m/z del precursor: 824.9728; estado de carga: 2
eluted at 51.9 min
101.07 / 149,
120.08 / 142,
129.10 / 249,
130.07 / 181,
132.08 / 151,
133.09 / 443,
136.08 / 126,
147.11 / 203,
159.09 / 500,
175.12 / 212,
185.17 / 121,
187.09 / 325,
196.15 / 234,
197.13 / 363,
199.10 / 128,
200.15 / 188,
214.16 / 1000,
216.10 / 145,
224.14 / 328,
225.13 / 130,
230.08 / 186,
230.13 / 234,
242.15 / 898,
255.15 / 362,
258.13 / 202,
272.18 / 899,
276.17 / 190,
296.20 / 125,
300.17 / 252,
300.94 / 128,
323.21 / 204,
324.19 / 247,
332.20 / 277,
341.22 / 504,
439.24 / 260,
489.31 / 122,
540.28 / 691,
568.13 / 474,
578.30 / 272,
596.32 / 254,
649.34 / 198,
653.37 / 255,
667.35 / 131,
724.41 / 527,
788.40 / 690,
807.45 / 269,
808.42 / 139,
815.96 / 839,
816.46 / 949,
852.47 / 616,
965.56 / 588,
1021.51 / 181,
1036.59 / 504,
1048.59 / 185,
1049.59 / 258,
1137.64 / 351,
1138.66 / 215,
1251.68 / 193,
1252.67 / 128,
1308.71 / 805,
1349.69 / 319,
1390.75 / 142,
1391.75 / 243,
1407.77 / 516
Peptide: QLVGNTALQAITYTR
Estimated probability: 90%
Alternatives: none in contention
Modified residues: none; Elemental formula: C72H121N21O23; Calculated mass: 1647.8944 Da; Precursor error: +22.2 ppm; Matched intensity: 55%; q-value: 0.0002; From protein: Penicillin-binding protein 2 (RAK27_06290, A0AAW9K055); Precursor neutral mass: 1647.931 Da; Residues the ladder does not order: Q1-L2
Identified fragments: {"y1": 175.12, "y2": 276.17, "y3": 439.24, "y4": 540.28, "y5": 653.37, "y6": 724.41, "y7": 852.47, "y8": 965.56, "y9": 1036.59, "y10": 1137.64, "y11": 1251.68, "y12": 1308.71, "y13": 1407.77, "b2": 242.15, "b3": 341.22, "y13-NH3": 1390.75, "b2-H2O": 224.14, "b2-NH3": 225.13, "b3-H2O": 323.21, "b3-NH3": 324.19, "b6-NH3": 596.32, "b7-NH3": 667.35, "a1": 101.07, "a2": 214.16, "precursor-H2O++": 815.96, "NT internal": 216.10, "imm(Y)": 136.08, "precursor-H2O++ isotope": 816.46}

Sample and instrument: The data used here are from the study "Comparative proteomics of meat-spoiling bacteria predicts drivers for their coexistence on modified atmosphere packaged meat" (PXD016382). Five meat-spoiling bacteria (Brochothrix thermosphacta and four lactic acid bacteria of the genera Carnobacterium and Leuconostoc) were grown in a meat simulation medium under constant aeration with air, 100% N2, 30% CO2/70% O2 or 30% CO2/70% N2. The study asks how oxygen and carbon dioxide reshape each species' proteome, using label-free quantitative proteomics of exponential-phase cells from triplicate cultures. Recorded for this sample: material: bacterial cells; medium: meat simulation medium; time: exponential growth phase. The proteins were cleaved with trypsin. Mass spectrometer Q Exactive HF-X, fragmentation HCD.